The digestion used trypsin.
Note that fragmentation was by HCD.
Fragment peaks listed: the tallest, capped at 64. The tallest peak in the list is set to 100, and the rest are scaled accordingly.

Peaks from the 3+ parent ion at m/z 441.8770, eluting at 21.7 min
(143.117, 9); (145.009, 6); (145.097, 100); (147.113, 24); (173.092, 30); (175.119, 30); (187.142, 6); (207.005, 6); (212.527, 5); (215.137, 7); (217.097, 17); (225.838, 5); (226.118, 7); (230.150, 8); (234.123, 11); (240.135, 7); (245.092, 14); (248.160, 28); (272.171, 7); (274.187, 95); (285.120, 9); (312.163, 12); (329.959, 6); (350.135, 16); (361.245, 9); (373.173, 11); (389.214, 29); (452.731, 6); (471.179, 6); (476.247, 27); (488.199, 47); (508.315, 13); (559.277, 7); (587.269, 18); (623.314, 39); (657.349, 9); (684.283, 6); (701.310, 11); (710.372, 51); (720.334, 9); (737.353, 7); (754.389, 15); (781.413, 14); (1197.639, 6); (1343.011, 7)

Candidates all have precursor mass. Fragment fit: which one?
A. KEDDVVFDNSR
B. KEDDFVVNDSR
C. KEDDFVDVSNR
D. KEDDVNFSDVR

Choose D, KEDDVNFSDVR.

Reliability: near certain
Assignments: y2 at 274.187 | b4 at 488.199 | y5 at 623.314 | y1 at 175.119 | y3 at 389.214 | y4 at 476.247 | b5 at 587.269 | FSD internal at 350.135 | y5(2+) at 312.163 | b6 at 701.310 | b3 at 373.173 | y6-NH3 at 720.334 | a2 at 230.150 | y6 at 737.353 | b2-H2O at 240.135 | b6-NH3 at 684.283
Likely co-fragmented peptide: TASDFITK (2+), giving y1 at 147.113 | b2 at 173.092 | y2 at 248.160 | y3 at 361.245 | y4 at 508.315 | y6 at 710.372 | y7 at 781.413